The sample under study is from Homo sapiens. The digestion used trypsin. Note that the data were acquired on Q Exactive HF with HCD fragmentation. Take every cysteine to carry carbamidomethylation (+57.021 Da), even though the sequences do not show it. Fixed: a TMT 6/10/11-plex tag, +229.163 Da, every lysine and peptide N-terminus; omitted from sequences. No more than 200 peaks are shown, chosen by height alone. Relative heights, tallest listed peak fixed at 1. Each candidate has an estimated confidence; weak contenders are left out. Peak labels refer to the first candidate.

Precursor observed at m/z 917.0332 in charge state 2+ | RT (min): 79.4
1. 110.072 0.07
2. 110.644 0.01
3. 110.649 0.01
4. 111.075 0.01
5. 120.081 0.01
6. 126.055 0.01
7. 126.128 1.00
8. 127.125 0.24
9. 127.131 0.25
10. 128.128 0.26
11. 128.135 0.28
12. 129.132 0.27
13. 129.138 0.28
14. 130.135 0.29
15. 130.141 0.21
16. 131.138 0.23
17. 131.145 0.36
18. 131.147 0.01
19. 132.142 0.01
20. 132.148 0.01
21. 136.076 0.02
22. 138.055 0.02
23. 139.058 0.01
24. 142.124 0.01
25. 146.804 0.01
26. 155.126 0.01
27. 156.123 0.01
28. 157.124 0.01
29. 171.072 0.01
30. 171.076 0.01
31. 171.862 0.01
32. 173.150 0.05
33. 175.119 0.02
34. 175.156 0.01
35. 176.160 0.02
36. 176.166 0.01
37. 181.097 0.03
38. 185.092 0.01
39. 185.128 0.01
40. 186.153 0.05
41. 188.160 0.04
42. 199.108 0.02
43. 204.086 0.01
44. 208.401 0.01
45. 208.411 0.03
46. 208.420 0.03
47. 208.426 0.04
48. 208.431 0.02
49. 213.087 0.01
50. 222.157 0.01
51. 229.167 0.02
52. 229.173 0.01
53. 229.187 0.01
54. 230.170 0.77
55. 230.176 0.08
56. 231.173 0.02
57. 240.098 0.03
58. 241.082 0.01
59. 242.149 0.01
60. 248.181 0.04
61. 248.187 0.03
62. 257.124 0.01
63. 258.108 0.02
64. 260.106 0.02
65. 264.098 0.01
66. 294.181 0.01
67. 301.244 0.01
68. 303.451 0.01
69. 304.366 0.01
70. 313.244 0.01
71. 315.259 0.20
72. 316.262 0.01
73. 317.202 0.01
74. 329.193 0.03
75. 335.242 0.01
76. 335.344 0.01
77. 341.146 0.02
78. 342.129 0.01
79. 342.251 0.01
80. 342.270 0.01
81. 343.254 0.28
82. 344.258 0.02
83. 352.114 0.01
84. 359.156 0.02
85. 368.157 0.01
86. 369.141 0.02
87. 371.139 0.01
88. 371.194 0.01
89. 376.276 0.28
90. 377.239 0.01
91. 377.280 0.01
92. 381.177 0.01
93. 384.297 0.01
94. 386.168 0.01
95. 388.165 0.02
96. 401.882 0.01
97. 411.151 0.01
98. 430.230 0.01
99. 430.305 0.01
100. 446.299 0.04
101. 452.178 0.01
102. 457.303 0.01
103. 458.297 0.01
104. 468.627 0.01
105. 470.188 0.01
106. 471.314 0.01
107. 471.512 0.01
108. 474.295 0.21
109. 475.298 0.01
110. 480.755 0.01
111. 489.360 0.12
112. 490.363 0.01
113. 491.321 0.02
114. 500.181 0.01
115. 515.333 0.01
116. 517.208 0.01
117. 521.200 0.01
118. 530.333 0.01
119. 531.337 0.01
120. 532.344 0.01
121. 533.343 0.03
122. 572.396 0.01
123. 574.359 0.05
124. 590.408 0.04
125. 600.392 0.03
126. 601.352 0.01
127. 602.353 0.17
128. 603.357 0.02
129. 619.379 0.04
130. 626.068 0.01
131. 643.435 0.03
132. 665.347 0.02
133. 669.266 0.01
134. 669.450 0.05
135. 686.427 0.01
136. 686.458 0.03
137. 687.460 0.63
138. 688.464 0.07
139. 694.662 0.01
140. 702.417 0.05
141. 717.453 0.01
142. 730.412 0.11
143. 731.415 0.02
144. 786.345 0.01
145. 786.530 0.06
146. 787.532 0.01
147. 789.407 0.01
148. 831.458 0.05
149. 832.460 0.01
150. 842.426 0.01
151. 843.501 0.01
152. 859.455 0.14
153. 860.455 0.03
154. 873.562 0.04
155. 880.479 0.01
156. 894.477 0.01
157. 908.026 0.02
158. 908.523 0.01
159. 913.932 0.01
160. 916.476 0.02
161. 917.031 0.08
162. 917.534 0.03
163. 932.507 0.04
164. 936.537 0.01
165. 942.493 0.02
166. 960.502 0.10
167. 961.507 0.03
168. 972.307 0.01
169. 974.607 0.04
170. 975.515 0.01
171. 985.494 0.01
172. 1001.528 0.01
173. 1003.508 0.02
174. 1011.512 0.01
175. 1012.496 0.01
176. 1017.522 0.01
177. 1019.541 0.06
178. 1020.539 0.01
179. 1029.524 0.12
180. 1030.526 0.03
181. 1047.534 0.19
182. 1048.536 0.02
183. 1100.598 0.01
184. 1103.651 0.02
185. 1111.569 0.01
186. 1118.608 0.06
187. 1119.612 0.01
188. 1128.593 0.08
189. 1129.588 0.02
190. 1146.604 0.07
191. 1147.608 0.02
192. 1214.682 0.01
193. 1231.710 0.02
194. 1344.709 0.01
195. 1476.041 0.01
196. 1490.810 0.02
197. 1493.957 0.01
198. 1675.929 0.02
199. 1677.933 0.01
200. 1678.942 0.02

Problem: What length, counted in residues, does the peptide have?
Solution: The peptide is 12 residues long.

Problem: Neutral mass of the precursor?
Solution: Neutral mass = 2 × (m/z − 1.00728) = 1832.052 Da.

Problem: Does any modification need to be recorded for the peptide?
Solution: No, none.

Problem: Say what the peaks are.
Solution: 376.276 -> y(1)+, 489.360 -> y(2)+, 590.408 -> y(3)+, 687.460 -> y(4)+, 786.530 -> y(5)+, 873.562 -> y(6)+, 974.607 -> y(7)+, 1103.651 -> y(8)+, 1231.710 -> y(9)+, 1490.810 -> y(11)+, 343.254 -> b(1)+, 474.295 -> b(2)+, 602.353 -> b(3)+, 730.412 -> b(4)+, 859.455 -> b(5)+, 960.502 -> b(6)+, 1047.534 -> b(7)+, 1146.604 -> b(8)+, 1344.709 -> b(10)+, 572.396 -> y(3)-H2O+, 669.450 -> y(4)-H2O+, 1214.682 -> y(9)-NH3+, 842.426 -> b(5)-NH3+, 942.493 -> b(6)-H2O+, 1029.524 -> b(7)-H2O+, 1128.593 -> b(8)-H2O+, 315.259 -> a(1)+, 446.299 -> a(2)+, 574.359 -> a(3)+, 702.417 -> a(4)+, 831.458 -> a(5)+, 932.507 -> a(6)+, 1019.541 -> a(7)+, 1118.608 -> a(8)+, 908.026 -> p-H2O++, 917.031 -> p++, 181.097 -> internal PT-H2O, 199.108 -> internal PT, 240.098 -> internal QE-H2O, 257.124 -> internal QQ, 258.108 -> internal QE, 260.106 -> internal MQ, 341.146 -> internal QET-H2O, 359.156 -> internal QET, 368.157 -> internal QQE-H2O, 386.168 -> internal QQE, 388.165 -> internal MQQ, 517.208 -> internal MQQE, 230.170 -> cleaved tag, 126.128 -> reporter ion, 127.125 -> reporter ion, 127.131 -> reporter ion, 128.128 -> reporter ion, 128.135 -> reporter ion, 129.132 -> reporter ion, 129.138 -> reporter ion, 130.135 -> reporter ion, 130.141 -> reporter ion, 131.138 -> reporter ion, 131.145 -> reporter ion, 131.147 -> reporter ion, 132.142 -> reporter ion 13C, 132.148 -> reporter ion 13C, 231.173 -> cleaved tag 13C, 316.262 -> a(1)+ 13C, 344.258 -> b(1)+ 13C, 377.280 -> y(1)+ 13C, 475.298 -> b(2)+ 13C, 490.363 -> y(2)+ 13C, 603.357 -> b(3)+ 13C, 688.464 -> y(4)+ 13C, 731.415 -> b(4)+ 13C, 787.532 -> y(5)+ 13C, 832.460 -> a(5)+ 13C, 860.455 -> b(5)+ 13C, 908.523 -> p-H2O++ 13C, 917.534 -> p++ 13C, 961.507 -> b(6)+ 13C, 1020.539 -> a(7)+ 13C, 1030.526 -> b(7)-H2O+ 13C, 1048.536 -> b(7)+ 13C, 1119.612 -> a(8)+ 13C, 1129.588 -> b(8)-H2O+ 13C, 1147.608 -> b(8)+ 13C

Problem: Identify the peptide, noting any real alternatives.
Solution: IMQQETSVPTLK
Certainty: confident
Lower-ranked matches: nothing close